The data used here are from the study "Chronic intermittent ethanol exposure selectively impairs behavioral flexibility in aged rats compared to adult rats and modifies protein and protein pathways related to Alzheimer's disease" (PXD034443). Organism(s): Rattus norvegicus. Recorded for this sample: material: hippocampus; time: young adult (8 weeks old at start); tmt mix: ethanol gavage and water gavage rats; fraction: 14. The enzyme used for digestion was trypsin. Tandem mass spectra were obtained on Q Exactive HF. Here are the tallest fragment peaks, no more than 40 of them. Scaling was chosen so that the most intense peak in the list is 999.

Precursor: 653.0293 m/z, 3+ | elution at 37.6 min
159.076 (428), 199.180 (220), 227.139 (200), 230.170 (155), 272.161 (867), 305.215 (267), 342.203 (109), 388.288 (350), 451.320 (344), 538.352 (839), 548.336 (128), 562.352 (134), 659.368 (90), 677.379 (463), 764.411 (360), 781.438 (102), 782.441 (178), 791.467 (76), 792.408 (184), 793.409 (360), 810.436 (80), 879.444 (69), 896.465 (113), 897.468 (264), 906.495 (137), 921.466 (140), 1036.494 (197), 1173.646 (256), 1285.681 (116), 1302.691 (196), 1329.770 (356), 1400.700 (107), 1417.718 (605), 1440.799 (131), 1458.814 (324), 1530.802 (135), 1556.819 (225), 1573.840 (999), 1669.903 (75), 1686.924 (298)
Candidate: SALIDEK[+304.2071]DQDSK[+304.2071] (99%)
Formula: C71[13C]14H143N17[15N]4O30
Theoretical neutral mass: 1956.0661 Da
Precursor error: -0.0 ppm
Explained intensity: 40%
Source protein: Glutaredoxin-related protein 5, mitochondrial (Glrx5, D4ADD7)
Position in protein: 203-214
Species: Rattus norvegicus
Precursor neutral mass: 1956.066 Da
Residues the ladder does not order: S1-A2, I4-K7, Q9-D10
Assignments: {"y_1": 451.320, "y_2": 538.352, "y_4": 781.438, "y_5": 896.465, "b_2": 159.076, "b_3": 272.161, "y_4-NH3": 764.411, "y_5-NH3": 879.444, "internal LID": 342.203, "internal DEK[+304.2071]-H2O": 659.368, "internal DEK[+304.2071]": 677.379, "internal DEK[+304.2071]D": 792.408, "tag ion": 305.215}